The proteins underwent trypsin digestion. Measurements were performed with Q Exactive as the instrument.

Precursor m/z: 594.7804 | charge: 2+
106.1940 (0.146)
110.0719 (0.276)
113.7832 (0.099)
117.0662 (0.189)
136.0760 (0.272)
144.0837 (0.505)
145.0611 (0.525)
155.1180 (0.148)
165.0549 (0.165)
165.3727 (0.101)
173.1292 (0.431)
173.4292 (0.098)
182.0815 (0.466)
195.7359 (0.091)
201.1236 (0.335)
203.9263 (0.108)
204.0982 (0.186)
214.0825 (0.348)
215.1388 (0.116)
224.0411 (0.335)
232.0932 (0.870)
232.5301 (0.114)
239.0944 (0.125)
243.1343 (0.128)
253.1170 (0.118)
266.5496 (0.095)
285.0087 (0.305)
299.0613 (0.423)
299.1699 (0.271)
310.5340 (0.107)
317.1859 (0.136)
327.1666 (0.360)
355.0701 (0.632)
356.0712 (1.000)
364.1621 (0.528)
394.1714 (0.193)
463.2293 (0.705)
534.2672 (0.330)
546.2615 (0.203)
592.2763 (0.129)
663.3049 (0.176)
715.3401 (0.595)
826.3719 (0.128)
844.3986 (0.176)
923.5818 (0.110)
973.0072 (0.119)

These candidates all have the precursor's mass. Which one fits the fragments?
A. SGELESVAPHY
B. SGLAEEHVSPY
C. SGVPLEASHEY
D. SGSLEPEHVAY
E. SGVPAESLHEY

Answer: D
In terms of matched b and y ions, the counts are 2 for A, 2 for B, 2 for C, 5 for D and 2 for E.

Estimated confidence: 99%
Marked peaks: b3 232.0932, internal PEHV 463.2293, y6 715.3401, internal PEH 364.1621, b2 145.0611, y1 182.0815, b4-18 327.1666, b3-18 214.0825, internal PEHVA 534.2672, Imm-H 110.0719, Imm-Y 136.0760, a2 117.0662, a3 204.0982, y7-18 826.3719, y2 253.1170